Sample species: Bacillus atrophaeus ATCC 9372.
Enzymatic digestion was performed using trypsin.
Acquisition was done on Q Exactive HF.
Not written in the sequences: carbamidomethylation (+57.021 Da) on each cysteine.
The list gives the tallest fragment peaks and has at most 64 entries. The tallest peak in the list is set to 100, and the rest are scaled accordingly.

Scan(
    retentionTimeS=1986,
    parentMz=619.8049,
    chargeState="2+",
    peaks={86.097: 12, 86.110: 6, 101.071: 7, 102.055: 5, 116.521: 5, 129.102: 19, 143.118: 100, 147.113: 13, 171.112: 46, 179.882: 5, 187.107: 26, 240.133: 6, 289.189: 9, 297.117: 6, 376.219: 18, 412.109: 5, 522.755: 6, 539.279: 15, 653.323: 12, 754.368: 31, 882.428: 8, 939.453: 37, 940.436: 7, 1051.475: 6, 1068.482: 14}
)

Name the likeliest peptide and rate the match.
GIEGQTNYSAAK - 99%

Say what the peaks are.
147.113 y1; 289.189 y3; 376.219 y4; 539.279 y5; 653.323 y6; 754.368 y7; 882.428 y8; 939.453 y9; 1068.482 y10; 171.112 b2; 129.102 y1-H2O; 1051.475 y10-NH3; 143.118 a2; 86.097 imm. L/I; 101.071 imm. Q; 102.055 imm. E

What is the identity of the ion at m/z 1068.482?
The identity of the m/z 1068.482 peak is y10: the last 10 residues (EGQTNYSAAK), charge 1+.

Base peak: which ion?
m/z 143.118 is due to a2, that is, the first 2 residues (GI), charge 1+, minus CO.

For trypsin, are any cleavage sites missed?
No site was missed.